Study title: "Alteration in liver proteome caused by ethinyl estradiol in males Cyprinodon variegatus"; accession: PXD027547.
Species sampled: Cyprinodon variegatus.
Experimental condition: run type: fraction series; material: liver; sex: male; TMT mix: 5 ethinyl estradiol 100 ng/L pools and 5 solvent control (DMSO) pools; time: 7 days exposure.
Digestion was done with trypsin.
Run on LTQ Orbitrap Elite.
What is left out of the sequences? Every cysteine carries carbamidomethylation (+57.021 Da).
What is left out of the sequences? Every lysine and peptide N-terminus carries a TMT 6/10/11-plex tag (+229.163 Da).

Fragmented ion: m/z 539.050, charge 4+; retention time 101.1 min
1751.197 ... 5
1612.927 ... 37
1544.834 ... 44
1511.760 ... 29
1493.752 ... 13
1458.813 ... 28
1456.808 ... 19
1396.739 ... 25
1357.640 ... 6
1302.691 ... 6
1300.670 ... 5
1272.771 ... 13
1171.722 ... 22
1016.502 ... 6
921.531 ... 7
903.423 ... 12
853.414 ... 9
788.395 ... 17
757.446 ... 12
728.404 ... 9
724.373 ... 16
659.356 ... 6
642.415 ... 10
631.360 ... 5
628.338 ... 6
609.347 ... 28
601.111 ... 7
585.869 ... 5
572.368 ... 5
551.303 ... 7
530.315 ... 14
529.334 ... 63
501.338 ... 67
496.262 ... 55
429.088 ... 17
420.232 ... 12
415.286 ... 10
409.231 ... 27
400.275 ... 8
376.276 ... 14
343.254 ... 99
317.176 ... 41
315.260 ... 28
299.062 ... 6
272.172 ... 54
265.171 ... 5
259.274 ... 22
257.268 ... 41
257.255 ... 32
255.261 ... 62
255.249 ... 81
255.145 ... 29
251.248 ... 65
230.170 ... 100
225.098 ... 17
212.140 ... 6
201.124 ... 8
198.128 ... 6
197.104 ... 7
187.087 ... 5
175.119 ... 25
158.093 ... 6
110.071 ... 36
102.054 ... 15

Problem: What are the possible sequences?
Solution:
1) LWLN(+0.98)GKEEDISHPR - 99%

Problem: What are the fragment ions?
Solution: intact tag = 230.170, b1 = 343.254, a2 = 501.338, b2 = 529.334, y4 = 496.262, y2 = 272.172, b9 = 1544.834, Imm-H = 110.071, y2-NH3 = 255.145, y11 = 1511.760, a1 = 315.260, y5 = 609.347, y3 = 409.231, y1 = 175.119, y10 = 1396.739, b6 = 1171.722, internal SH = 225.098, y6 = 724.373, Imm-E = 102.054, internal N(+0.98)GK = 530.315, y11-H2O = 1493.752, b4 = 757.446, internal GK = 415.286, b3 = 642.415, y7 = 853.414, internal IS = 201.124, internal SH-CO = 197.104, internal N(+0.98)GKE = 659.356, y1-NH3 = 158.093

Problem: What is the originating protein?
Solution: Diphosphomevalonate decarboxylase (A0A3Q2DE61), residues 67 to 80 (shared; other genes: 2).

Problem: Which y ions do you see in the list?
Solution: y1, y2, y3, y4, y5, y6, y7, y10 and y11.

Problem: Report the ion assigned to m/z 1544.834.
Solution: m/z 1544.834 is due to b9, that is, the first 9 residues (LWLNGKEED), charge 1+.